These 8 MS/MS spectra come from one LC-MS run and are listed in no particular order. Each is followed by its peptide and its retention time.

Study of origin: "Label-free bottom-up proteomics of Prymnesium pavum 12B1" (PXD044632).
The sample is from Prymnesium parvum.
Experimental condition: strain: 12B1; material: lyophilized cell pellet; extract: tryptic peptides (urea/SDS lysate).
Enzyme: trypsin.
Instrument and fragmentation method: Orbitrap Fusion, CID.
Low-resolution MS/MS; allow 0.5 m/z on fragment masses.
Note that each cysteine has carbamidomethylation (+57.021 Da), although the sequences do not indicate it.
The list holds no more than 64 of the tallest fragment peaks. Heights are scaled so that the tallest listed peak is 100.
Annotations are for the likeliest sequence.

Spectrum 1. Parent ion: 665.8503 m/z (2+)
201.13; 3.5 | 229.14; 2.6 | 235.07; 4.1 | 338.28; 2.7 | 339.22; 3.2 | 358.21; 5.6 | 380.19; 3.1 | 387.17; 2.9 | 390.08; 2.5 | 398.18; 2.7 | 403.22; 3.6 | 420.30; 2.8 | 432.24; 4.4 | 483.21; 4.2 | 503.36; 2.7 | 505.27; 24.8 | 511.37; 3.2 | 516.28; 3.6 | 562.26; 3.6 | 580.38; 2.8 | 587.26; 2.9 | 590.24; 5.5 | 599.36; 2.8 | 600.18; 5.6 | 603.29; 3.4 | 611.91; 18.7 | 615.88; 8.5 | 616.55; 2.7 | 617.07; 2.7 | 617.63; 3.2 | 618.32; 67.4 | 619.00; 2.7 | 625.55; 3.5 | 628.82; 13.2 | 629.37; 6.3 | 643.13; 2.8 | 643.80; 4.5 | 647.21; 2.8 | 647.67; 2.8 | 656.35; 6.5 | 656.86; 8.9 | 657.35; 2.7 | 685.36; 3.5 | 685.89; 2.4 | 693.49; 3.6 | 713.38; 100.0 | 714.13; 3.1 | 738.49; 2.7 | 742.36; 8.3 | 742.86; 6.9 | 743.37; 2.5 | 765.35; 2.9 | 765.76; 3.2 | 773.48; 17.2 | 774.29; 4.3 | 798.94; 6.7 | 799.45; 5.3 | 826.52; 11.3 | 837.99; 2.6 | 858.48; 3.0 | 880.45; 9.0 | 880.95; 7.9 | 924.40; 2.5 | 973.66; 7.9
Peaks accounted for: y3+ at 432.24 | y4+ at 503.36 | y6+ at 713.38 | y7+ at 826.52 | y8+ at 973.66 | b2+ at 229.14 | b3+ at 358.21 | b4+ at 505.27 | b5+ at 618.32 | a2+ at 201.13 | prec-H2O++ at 656.86
Possible identities:
1. DIEFIPLAQER: 0.99
RT: 97.8 min

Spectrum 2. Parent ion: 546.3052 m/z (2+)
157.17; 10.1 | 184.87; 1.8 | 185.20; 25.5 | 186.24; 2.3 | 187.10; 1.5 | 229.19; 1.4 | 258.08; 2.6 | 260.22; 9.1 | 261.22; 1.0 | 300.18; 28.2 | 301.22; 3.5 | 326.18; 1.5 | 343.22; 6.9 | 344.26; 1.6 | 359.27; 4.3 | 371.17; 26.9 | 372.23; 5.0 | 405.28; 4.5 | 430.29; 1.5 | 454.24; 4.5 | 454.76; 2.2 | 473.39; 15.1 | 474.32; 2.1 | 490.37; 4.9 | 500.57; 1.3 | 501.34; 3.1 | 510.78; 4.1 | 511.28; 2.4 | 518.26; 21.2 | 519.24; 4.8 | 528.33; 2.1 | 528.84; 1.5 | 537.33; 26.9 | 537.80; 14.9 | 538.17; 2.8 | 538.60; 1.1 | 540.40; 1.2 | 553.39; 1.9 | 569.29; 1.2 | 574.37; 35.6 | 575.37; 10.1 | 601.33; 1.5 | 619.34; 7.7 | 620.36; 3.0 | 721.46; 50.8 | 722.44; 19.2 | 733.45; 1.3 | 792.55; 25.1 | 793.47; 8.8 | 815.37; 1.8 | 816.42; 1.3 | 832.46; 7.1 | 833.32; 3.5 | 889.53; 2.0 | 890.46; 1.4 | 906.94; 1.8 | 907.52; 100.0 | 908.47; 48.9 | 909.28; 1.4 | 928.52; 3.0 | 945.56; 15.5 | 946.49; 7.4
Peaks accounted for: y2+ at 260.22 | y3+ at 359.27 | y4+ at 473.39 | y5+ at 574.37 | y6+ at 721.46 | y7+ at 792.55 | y8+ at 907.52 | y8++ at 454.24 | y9++ at 510.78 | b2+ at 185.20 | b3+ at 300.18 | b4+ at 371.17 | b5+ at 518.26 | b6+ at 619.34 | b8+ at 832.46 | b9+ at 945.56 | b9-NH3+ at 928.52 | a2+ at 157.17 | a4+ at 343.22 | a5+ at 490.37 | prec-H2O++ at 537.33 | b4+ iso1 at 372.23 | y4+ iso1 at 474.32 | b5+ iso1 at 519.24 | y5+ iso1 at 575.37 | b6+ iso1 at 620.36 | y6+ iso1 at 722.44 | y7+ iso1 at 793.47 | b8+ iso1 at 833.32 | y8+ iso1 at 908.47 | b9+ iso1 at 946.49
Possible identities:
1. ALDAFTNVLK: 0.99
RT: 88.5 min

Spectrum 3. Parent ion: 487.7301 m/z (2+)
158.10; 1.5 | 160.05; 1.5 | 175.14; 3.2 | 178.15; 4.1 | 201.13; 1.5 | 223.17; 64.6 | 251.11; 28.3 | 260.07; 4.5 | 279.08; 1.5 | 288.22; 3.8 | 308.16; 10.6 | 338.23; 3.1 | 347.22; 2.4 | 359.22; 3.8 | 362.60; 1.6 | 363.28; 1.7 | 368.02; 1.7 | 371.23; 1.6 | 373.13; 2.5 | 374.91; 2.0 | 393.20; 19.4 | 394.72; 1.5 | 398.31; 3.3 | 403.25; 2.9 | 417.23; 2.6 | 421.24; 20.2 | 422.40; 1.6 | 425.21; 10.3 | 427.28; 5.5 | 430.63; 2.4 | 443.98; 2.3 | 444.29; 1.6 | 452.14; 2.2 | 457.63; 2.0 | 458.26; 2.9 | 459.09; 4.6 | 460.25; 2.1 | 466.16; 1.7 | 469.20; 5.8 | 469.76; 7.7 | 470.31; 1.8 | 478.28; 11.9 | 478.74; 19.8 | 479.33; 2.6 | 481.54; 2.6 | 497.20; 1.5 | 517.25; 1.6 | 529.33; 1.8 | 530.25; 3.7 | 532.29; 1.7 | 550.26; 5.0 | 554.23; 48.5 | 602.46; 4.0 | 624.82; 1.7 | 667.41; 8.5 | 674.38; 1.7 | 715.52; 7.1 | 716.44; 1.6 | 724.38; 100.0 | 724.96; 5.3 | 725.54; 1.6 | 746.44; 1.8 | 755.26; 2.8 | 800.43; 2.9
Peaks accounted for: y1+ at 175.14 | y2+ at 338.23 | y3+ at 425.21 | y4+ at 554.23 | y5+ at 667.41 | y6+ at 724.38 | b2+ at 251.11 | b3+ at 308.16 | b4+ at 421.24 | b5+ at 550.26 | b7+ at 800.43 | b4-H2O+ at 403.25 | a2+ at 223.17 | a4+ at 393.20 | prec-H2O++ at 478.74 | b4+ iso1 at 422.40
Possible identities:
1. SYGIESYR: 0.99
RT: 51.9 min

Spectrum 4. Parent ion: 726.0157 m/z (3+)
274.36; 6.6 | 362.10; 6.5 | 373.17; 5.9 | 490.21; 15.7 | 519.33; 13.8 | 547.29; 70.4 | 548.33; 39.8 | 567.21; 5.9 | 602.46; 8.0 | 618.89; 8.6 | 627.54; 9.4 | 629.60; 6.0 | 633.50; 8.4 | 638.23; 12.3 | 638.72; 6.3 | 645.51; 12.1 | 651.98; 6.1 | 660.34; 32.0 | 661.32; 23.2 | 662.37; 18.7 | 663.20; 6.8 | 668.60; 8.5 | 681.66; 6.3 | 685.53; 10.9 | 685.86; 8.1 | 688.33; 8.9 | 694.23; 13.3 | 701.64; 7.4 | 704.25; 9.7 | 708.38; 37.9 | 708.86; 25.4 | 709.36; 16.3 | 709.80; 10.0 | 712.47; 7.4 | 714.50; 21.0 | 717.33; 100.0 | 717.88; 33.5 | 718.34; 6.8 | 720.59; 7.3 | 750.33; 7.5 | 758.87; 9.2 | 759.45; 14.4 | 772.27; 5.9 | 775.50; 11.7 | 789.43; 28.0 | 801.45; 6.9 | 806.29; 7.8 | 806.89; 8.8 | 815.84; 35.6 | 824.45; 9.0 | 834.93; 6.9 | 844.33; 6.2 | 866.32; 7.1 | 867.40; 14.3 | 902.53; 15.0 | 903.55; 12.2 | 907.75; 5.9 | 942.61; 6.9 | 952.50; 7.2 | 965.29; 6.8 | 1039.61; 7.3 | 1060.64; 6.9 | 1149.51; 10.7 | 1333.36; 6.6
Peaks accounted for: y4+ at 490.21 | y5+ at 547.29 | y6+ at 660.34 | y7+ at 789.43 | y8+ at 902.53 | y10+ at 1060.64 | y13++ at 701.64 | b3+ at 373.17 | b6+ at 688.33 | b7+ at 775.50 | b12++ at 638.23 | b13++ at 694.23 | b14++ at 758.87 | b15++ at 815.84 | b13-H2O++ at 685.53 | b16-H2O++ at 834.93
Possible identities:
1. MLKGEESPDEGTLELGESVR: 0.99
RT: 72.7 min

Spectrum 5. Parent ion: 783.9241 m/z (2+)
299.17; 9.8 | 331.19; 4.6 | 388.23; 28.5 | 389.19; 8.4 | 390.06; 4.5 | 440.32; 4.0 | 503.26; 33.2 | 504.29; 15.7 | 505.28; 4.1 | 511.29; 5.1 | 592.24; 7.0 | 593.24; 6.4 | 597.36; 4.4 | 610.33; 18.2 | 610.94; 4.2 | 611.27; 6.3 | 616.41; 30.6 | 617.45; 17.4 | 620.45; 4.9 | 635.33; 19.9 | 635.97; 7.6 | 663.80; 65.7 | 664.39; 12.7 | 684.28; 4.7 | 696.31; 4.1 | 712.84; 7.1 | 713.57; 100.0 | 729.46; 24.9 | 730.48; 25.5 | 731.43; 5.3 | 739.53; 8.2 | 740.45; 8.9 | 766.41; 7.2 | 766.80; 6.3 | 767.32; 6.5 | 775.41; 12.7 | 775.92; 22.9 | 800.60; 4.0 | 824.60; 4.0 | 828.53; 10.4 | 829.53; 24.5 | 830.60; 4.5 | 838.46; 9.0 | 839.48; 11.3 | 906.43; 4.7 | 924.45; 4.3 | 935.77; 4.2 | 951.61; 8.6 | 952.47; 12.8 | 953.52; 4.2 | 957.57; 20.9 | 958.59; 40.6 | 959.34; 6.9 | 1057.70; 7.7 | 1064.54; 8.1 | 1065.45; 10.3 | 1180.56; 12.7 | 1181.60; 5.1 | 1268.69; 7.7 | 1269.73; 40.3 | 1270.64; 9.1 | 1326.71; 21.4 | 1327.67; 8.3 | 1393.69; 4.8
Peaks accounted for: y3+ at 331.19 | y4+ at 388.23 | y5+ at 503.26 | y6+ at 616.41 | y7+ at 729.46 | y8+ at 828.53 | y9+ at 957.57 | y12+ at 1268.69 | y12++ at 635.33 | y13++ at 663.80 | y14++ at 712.84 | b4+ at 299.17 | b6+ at 511.29 | b7+ at 610.33 | b9+ at 838.46 | b10+ at 951.61 | b11+ at 1064.54 | b7-H2O+ at 592.24 | b8+ or y15-H2O++ at 739.53 | y4+ iso1 at 389.19
Possible identities:
1. AAVGPDVEVILDGGVR: 0.99
RT: 99.7 min

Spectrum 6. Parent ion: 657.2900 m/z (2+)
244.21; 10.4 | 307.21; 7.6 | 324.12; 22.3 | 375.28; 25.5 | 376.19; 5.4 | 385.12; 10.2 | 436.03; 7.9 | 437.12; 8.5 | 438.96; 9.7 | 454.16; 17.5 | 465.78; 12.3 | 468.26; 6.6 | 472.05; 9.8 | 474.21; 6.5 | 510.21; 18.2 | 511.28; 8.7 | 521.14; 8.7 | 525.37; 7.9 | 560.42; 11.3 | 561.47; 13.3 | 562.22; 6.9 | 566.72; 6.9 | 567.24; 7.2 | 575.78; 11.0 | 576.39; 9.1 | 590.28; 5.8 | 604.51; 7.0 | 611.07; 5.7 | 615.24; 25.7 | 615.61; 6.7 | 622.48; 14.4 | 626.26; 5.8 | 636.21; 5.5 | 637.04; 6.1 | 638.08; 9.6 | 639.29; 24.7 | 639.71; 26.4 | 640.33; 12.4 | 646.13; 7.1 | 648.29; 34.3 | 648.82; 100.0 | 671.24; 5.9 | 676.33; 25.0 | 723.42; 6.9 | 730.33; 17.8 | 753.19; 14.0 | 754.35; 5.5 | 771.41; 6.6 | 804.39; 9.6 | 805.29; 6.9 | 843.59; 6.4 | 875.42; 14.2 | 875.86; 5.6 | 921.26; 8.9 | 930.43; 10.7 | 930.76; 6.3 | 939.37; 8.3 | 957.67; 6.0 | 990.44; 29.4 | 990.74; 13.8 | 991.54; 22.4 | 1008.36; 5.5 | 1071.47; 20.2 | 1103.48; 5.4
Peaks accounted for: y3+ at 375.28 | y4+ at 474.21 | y5+ at 561.47 | y6+ at 676.33 | y7+ at 804.39 | y8+ at 875.42 | y9+ at 990.44 | y10++ at 575.78 | b2+ at 324.12 | b3+ at 438.96 | b4+ at 510.21 | b5+ at 638.08 | b6+ at 753.19 | b8+ at 939.37 | b8-H2O+ at 921.26 | b9-H2O+ at 1008.36 | prec-H2O++ at 648.29 | y3+ iso1 at 376.19 | b6+ iso1 at 754.35
Possible identities:
1. YCDAQDSVSIR: 0.99
RT: 46.4 min

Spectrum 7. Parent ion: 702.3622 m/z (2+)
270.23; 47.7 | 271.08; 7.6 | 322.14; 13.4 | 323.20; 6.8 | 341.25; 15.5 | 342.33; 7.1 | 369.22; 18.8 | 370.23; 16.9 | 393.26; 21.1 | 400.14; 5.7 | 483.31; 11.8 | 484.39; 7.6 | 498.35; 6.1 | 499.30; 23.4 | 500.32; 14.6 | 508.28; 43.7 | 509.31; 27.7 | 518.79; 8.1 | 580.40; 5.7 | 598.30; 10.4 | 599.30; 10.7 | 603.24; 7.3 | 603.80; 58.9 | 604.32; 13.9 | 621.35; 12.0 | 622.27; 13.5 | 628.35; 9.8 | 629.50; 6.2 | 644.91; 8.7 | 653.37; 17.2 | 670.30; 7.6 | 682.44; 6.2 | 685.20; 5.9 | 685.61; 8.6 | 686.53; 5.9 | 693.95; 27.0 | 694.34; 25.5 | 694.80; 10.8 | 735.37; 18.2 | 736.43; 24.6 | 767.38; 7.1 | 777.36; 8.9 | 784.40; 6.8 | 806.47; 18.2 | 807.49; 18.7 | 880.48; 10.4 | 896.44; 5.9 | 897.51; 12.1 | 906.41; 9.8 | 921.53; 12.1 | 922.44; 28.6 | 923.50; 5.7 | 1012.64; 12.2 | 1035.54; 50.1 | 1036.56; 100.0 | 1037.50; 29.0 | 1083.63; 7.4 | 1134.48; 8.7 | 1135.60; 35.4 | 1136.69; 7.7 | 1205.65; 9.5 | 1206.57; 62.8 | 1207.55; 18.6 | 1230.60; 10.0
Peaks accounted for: y2+ at 322.14 | y3+ at 393.26 | y4+ at 508.28 | y5+ at 621.35 | y6+ at 735.37 | y7+ at 806.47 | y8+ at 921.53 | y9+ at 1035.54 | y10+ at 1134.48 | y11+ at 1205.65 | y11++ at 603.80 | b3+ at 270.23 | b4+ at 369.22 | b5+ at 483.31 | b6+ at 598.30 | b9+ at 896.44 | y5-NH3+ at 604.32 | b6-H2O+ at 580.40 | a4+ at 341.25
Possible identities:
1. VVAVNDANLDAFR: 0.99
RT: 81.0 min

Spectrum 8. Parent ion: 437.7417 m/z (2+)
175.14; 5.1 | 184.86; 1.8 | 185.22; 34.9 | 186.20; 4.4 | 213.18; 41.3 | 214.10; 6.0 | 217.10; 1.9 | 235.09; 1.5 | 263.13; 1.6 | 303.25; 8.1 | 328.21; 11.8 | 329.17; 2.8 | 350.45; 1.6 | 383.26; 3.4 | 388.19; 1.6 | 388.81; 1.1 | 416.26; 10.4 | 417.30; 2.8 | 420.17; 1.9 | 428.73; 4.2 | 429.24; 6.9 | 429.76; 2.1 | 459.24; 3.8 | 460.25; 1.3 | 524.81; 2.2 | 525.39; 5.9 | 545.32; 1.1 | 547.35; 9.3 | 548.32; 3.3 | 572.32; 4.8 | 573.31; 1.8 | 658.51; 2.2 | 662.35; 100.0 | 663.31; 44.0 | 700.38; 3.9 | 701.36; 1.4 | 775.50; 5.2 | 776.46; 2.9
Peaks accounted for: y1+ at 175.14 | y2+ at 303.25 | y3+ at 416.26 | y4+ at 547.35 | y5+ at 662.35 | y6+ at 775.50 | b2+ at 213.18 | b3+ at 328.21 | b4+ at 459.24 | b5+ at 572.32 | b6+ at 700.38 | a2+ at 185.22 | prec-H2O++ at 428.73 | y3+ iso1 at 417.30 | b4+ iso1 at 460.25 | y4+ iso1 at 548.32 | b5+ iso1 at 573.31 | y5+ iso1 at 663.31 | b6+ iso1 at 701.36 | y6+ iso1 at 776.46
Possible identities:
1. VLDMIQR: 0.98
RT: 55.2 min